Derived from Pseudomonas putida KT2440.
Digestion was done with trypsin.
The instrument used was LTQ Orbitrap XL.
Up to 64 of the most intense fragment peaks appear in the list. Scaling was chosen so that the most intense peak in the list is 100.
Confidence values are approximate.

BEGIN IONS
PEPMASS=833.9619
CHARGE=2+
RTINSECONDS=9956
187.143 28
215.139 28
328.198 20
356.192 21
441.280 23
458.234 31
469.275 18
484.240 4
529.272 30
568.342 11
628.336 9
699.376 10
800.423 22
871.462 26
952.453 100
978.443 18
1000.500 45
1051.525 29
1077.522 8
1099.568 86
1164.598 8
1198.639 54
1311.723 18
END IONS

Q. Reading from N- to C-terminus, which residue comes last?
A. It is arginine (R).

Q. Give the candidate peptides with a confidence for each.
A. GGAGLLVVEATAVAPEGR
Probability correct: 0.99

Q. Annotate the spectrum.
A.
- y11, 1099.568
- y12, 1198.639
- y10, 1000.500
- y4, 458.234
- y5, 529.272
- y9, 871.462
- a6, 441.280
- y8, 800.423
- b5, 356.192
- a5, 328.198
- y13, 1311.723
- b6, 469.275
- b7, 568.342
- y7, 699.376
- y6, 628.336

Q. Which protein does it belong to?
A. XenA (xenA, Q88NF7), residues 48 to 65.

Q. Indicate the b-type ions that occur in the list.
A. b5, b6 and b7.

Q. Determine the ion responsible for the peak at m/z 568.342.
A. What appears at m/z 568.342 is b7, namely the first 7 residues (GGAGLLV), charge 1+.

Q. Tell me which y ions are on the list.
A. y4, y5, y6, y7, y8, y9, y10, y11, y12 and y13.